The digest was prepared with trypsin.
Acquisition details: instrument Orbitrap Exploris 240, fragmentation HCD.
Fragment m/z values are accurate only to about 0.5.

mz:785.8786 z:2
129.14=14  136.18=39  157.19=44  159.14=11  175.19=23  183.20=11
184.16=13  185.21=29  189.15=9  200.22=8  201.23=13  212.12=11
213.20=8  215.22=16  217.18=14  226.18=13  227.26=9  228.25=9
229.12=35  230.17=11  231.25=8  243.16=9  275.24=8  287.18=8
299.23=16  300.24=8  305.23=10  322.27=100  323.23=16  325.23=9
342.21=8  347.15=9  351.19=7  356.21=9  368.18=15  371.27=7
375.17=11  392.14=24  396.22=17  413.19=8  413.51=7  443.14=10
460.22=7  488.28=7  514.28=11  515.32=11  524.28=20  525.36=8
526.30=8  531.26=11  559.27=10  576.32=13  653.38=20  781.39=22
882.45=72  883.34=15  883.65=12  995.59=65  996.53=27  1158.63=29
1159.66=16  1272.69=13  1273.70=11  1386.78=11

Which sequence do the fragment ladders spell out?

Precursor m/z = 785.8786, charge = 2+, neutral mass = 1569.743 Da.

y series read C-terminus first; origin at water plus a proton (19.018):
y1 175.19: +156.17 = R
y2 322.27: +147.08 = F
y4 524.28: +202.01 = maybe A + M, or C + V, or D + S, or T + T; order not shown
y5 653.38: +129.10 = E
y6 781.39: +128.01 = K/Q
y7 882.45: +101.06 = T
y8 995.59: +113.14 = L/I
y9 1158.63: +163.04 = Y
y10 1272.69: +114.06 = N
y11 1386.78: +114.09 = N
From: last y ion; to: whole peptide (MH+); difference: 183.97 = maybe A + L/I, or P + S; order not shown

b series, read from the N-terminus, beginning at a proton (1.007):
b2 185.21: +184.20 = maybe A + L/I, or P + S; order not shown
b3 299.23: +114.02 = N
b4 413.19: +113.96 = N
b5 576.32: +163.13 = Y

Together the steps give [184.20 Da]NNYLT(K/Q)E[202.01 Da]FR, with each open stretch written as its mass. L is written for L/I.

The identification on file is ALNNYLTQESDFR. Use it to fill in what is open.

The gap of 184.20 is AL, calculated 184.121.
The gap of 202.01 is SD, calculated 202.059.
Total: 1569.742 Da calculated, 1569.743 Da from the precursor.

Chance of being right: 0.99
Identified fragments: 136.18: immonium Y; 157.19: a2+ or y1-H2O+; 175.19: y1+; 185.21: b2+; 299.23: b3+; 305.23: y2-NH3+; 322.27: y2+; 396.22: b4-NH3+; 413.19: b4+; 524.28: y4+; 525.36: y4+ isotope; 559.27: b5-NH3+; 576.32: b5+; 653.38: y5+; 781.39: y6+; 882.45: y7+; 883.34: y7+ isotope; 995.59: y8+; 996.53: y8+ isotope; 1158.63: y9+; 1159.66: y9+ isotope; 1272.69: y10+; 1273.70: y10+ isotope; 1386.78: y11+